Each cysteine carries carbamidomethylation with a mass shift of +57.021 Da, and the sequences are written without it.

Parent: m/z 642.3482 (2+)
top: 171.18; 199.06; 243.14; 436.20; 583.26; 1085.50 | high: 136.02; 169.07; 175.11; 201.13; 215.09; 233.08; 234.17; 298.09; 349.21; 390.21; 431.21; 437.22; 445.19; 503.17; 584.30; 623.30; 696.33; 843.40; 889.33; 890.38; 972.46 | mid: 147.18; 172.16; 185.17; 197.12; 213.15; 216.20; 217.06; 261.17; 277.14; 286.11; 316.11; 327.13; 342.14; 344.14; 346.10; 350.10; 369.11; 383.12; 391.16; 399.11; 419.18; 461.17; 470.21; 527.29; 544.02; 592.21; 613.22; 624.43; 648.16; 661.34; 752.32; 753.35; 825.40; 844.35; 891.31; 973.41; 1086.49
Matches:
- VVLEFIFSDSK 0.99
Mods: none
Formula: C61H94N12O18
Explained intensity: 39%
Bonds covered: 9 of 10
Source protein: Uncharacterized protein (Tery_2185, Q113A8)
Residues: 100-110
Protein's organism: Trichodesmium erythraeum
Measured neutral mass: 1282.682 Da
Stretches of unproven order: none
Ions assigned:
- 147.18: y1
- 234.17: y2
- 349.21: y3
- 436.20: y4
- 583.26: y5
- 696.33: y6
- 843.40: y7
- 972.46: y8
- 1085.50: y9
- 199.06: b2
- 419.18: y4-NH3
- 825.40: y7-H2O
- 171.18: a2
- 584.30: y5 13C
- 844.35: y7 13C
- 973.41: y8 13C
- 1086.49: y9 13C

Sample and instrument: Organism(s): Trichodesmium erythraeum IMS101. The sample: strain: IMS101. The enzyme used for digestion was trypsin. Analysis was carried out on Orbitrap Fusion. Low-resolution MS/MS; allow 0.5 m/z on fragment masses.